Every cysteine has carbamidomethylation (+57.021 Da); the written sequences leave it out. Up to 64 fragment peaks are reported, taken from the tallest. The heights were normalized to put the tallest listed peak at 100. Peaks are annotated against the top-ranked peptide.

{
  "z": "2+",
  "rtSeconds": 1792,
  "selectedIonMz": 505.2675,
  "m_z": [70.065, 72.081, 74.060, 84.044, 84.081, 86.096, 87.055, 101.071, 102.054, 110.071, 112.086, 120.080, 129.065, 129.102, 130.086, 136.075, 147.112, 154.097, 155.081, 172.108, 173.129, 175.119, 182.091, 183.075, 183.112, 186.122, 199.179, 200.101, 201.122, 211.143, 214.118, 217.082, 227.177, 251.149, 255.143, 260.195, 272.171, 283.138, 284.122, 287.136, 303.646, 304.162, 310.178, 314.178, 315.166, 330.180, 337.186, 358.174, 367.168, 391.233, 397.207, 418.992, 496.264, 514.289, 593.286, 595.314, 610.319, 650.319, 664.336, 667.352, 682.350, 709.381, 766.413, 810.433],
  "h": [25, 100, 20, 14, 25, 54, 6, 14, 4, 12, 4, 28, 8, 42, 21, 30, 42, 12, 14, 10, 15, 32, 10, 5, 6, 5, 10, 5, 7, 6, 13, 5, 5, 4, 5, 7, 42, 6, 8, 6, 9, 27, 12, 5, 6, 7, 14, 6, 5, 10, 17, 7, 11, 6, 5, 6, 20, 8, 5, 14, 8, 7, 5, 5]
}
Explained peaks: 147.112 [y1], 310.178 [y2], 397.207 [y3], 610.319 [y5], 709.381 [y6], 810.433 [y7], 200.101 [b2], 129.102 [y1-H2O], 130.086 [y1-NH3], 593.286 [y5-NH3], 182.091 [b2-H2O], 183.075 [b2-NH3], 283.138 [b3-H2O], 284.122 [b3-NH3], 595.314 [b6-H2O], 682.350 [b7-H2O], 101.071 [a1], 172.108 [a2], 496.264 [precursor-H2O^2], 315.166 [internal TVN], 72.081 [Imm-V], 74.060 [Imm-T], 84.044 [Imm-Q-NH3], 84.081 [Imm-K-NH3], 87.055 [Imm-N], 136.075 [Imm-Y]
Candidate peptides:
* QATVNVSYK [secure]
Modifications: none; Formula: C44H72N12O15; Theoretical neutral mass: 1008.5240 Da; Mass error: -3.5 ppm; Matched intensity: 50%; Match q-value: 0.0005; Protein match: Chromodomain-helicase-DNA-binding protein 1 (CHD1, O14646); Species: Homo sapiens; Precursor neutral mass: 1008.520 Da

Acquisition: The study's record names Caenorhabditis elegans and Homo sapiens. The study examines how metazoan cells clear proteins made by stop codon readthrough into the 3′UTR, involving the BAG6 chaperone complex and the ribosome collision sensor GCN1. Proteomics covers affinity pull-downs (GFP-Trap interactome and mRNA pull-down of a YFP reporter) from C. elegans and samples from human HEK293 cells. The enzyme used for digestion was trypsin. These are HCD spectra acquired on Q Exactive HF.